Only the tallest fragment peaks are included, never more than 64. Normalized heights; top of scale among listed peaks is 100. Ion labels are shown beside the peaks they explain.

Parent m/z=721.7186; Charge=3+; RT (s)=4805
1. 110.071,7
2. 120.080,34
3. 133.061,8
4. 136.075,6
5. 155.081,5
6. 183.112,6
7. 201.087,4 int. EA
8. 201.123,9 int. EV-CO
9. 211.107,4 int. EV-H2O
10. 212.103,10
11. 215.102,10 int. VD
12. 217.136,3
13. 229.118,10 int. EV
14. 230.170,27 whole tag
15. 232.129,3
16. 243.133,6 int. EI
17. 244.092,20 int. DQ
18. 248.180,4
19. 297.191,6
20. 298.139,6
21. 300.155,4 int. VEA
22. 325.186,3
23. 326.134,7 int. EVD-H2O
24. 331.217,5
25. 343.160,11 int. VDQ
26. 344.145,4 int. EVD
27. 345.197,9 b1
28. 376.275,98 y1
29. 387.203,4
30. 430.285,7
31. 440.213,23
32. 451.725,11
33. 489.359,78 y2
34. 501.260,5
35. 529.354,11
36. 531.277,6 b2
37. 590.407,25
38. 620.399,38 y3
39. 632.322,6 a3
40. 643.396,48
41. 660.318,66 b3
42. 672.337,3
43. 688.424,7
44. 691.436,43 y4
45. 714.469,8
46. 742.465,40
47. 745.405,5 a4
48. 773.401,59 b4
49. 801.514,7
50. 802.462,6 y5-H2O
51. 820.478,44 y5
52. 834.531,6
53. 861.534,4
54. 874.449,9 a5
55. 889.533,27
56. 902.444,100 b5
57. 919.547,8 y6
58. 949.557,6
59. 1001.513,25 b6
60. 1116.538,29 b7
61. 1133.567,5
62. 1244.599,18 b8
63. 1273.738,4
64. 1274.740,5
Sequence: (tmt)-DWEIEVDQVEAMIK(tmt) (confidence 99%)
PTMs: a TMT 6/10/11-plex tag on the N-terminus and a TMT 6/10/11-plex tag on K14; Elemental formula: C91[13C]8H157N19[15N]2O30S; Monoisotopic mass: 2162.1335 Da; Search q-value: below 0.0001; Protein match: Interferon-inducible GTPase 1 (Iigp1, Q9QZ85); Residues: 333-346; Residues whose order the peaks leave open: none

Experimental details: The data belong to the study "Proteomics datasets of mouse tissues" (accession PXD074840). Sample species: Mus musculus. Sample details: strain: C57BL/6N; sex: male and female mixed in TMT set. The digest was prepared with trypsin. The spectra come from Orbitrap Exploris 240, and fragmentation was by HCD.